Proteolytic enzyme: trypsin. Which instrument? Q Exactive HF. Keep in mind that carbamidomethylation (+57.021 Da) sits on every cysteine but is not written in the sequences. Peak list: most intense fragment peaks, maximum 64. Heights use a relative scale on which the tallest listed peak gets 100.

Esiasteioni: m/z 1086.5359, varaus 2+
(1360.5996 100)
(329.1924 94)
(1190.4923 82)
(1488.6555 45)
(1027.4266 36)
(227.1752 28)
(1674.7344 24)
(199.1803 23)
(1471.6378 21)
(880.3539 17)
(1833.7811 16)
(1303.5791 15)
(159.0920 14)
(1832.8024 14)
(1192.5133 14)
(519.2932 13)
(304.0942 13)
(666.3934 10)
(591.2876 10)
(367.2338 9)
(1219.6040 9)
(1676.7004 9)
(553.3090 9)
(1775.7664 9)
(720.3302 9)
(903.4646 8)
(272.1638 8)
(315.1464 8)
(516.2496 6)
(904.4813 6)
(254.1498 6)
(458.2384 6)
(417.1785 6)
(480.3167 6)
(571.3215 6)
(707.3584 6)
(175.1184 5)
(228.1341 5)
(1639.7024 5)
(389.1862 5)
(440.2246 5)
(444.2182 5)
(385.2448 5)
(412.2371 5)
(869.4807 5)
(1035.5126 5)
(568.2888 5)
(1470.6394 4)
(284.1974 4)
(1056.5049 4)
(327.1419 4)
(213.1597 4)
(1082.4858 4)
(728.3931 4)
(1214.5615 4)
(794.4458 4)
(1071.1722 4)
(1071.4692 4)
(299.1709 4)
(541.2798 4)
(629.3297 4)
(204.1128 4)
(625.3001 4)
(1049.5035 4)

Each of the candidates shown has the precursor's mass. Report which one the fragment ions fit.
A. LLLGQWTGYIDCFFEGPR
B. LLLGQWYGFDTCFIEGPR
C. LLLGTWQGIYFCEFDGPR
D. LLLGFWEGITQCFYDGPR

C, peptide LLLGTWQGIYFCEFDGPR. Counting the matched b and y ions gives 10 for A, 7 for B, 16 for C and 6 for D.

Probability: 0.99
Labelled peaks:
y1 175.1184
y3 329.1924
y4 444.2182
y5 591.2876
y6 720.3302
y7 880.3539
y8 1027.4266
y9 1190.4923
y10 1303.5791
y11 1360.5996
y12 1488.6555
y13 1674.7344
y14 1775.7664
y15 1832.8024
b2 227.1752
b8 869.4807
y12-18 1470.6394
y12-17 1471.6378
b5-18 480.3167
b6-18 666.3934
a2 199.1803
LLG internal 284.1974
QGI internal 299.1709
WQ internal 315.1464
LLGT internal 385.2448
FDGP internal 417.1785
LGTW internal 458.2384
immonium W 159.0920